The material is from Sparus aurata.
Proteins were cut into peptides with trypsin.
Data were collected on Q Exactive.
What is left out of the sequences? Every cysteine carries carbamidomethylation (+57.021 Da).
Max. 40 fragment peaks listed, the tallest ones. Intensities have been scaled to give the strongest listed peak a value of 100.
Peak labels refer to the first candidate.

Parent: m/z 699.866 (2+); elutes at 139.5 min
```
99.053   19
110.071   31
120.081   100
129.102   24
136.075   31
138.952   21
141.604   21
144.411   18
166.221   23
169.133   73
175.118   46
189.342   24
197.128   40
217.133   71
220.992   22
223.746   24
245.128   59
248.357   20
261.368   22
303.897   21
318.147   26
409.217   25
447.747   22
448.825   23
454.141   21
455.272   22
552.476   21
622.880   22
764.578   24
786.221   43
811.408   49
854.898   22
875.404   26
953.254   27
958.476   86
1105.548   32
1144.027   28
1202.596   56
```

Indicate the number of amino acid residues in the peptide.
12 residues.

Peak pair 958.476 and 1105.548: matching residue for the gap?
Measured gap 147.072 versus residue mass 147.068: a match to phenylalanine (F).

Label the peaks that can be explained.
y1 (175.118); y3 (409.217); y7 (811.408); y8 (958.476); y9 (1105.548); y10 (1202.596); b2 (197.128); a2 (169.133); int PF-CO (217.133); int PF (245.128); imm F (120.081); imm Y (136.075)

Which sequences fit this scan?
PVPFFGTMLAYR [99%]

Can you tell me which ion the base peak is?
The peak at m/z 120.081 is the ion imm F, which here means the immonium ion of phenylalanine.

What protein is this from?
Cytochrome P450 3A (LOC115579252, A0A671TVE8), residues 43 to 54 (shared; other genes: 1).

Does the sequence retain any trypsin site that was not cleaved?
Count: 0.

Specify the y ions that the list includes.
y1, y3, y7, y8, y9 and y10.